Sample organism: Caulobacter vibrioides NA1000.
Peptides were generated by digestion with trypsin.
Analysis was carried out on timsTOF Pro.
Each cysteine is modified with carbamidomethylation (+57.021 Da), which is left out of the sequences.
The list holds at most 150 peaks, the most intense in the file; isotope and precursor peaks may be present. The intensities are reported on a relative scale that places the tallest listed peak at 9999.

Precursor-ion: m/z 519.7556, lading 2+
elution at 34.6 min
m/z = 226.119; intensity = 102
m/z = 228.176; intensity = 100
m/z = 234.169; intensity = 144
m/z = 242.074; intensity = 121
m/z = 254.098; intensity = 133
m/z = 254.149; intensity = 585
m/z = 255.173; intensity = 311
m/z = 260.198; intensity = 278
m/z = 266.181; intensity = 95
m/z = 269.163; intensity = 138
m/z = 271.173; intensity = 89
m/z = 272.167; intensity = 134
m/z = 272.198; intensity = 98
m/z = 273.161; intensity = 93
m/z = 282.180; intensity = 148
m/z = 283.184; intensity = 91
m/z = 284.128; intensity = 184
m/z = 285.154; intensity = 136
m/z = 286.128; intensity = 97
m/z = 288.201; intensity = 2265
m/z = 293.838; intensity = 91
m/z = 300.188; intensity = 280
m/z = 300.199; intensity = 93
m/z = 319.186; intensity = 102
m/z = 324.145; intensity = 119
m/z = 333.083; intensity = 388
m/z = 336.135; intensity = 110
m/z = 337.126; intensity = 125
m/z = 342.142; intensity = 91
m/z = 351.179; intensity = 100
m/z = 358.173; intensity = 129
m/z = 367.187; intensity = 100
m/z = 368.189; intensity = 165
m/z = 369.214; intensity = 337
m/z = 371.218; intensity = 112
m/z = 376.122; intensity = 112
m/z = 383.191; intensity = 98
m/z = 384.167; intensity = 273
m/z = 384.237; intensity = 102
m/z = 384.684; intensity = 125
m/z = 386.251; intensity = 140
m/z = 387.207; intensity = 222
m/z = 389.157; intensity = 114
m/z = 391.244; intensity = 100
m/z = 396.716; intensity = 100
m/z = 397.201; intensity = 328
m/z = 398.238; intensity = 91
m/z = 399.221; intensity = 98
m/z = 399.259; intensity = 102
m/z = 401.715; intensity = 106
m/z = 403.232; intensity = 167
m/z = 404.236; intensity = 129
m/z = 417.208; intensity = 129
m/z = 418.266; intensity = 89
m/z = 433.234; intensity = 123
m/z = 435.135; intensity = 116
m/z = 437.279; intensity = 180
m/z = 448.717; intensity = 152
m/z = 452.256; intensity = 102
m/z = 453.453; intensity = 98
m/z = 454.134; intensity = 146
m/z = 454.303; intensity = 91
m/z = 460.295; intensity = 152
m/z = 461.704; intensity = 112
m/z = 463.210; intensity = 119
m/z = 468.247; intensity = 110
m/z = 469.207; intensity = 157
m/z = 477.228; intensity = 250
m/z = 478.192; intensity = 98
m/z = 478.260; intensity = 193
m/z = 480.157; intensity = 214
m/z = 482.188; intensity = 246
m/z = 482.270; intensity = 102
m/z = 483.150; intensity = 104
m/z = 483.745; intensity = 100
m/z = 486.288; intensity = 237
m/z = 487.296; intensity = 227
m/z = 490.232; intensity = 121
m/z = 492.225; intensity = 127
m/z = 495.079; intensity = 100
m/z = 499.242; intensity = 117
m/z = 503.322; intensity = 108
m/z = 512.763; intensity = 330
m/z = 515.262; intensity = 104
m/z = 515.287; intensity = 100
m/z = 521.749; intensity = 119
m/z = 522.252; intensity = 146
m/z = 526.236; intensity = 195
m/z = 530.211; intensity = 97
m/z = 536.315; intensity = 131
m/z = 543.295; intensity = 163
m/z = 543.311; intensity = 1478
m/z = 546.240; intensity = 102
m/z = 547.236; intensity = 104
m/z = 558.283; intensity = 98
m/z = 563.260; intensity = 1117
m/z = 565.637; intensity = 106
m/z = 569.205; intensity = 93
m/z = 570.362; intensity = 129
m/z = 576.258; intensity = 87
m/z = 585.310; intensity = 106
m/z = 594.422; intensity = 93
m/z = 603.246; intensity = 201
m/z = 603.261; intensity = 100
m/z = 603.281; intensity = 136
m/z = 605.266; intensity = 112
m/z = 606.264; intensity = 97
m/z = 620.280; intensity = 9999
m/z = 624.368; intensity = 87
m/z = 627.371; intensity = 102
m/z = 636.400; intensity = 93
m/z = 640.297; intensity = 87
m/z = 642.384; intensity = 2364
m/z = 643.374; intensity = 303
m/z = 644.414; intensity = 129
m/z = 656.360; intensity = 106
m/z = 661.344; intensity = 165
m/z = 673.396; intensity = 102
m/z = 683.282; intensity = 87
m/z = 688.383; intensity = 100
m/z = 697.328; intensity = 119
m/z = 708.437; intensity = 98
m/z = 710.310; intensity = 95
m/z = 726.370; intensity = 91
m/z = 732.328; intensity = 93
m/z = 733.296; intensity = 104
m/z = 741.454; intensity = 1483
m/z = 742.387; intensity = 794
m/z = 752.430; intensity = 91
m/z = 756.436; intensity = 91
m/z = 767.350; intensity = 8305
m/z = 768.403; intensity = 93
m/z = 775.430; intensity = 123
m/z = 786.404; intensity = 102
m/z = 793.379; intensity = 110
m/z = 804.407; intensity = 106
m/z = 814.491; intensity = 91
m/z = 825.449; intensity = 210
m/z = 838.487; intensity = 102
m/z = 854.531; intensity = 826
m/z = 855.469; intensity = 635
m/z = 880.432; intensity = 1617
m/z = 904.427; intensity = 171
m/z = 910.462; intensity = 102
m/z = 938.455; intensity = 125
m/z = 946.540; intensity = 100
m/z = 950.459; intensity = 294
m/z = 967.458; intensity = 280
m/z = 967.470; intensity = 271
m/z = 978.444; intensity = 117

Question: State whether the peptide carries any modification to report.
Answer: The answer is no.

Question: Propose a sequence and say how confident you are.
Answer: ASLFGCDLR (confidence 99%)

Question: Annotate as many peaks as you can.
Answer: 620.280 is y5, 767.350 is y6, 288.201 is y2, 880.432 is y7, 563.260 is y4, 254.149 is b3-H2O, 967.470 is y8, 480.157 is int(FGCD), 603.246 is y5-NH3, 403.232 is y3, 733.296 is b7-H2O, 546.240 is y4-NH3, 271.173 is y2-NH3

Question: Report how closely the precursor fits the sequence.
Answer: m/z (calc) = 519.7555; error = +0.2 ppm.

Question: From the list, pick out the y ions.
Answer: y2, y3, y4, y5, y6, y7 and y8.

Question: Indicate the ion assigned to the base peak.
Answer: mz=620.280; ion=y5; description=the last 5 residues (GCDLR), charge 1+

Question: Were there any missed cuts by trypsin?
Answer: Missed cleavages: none.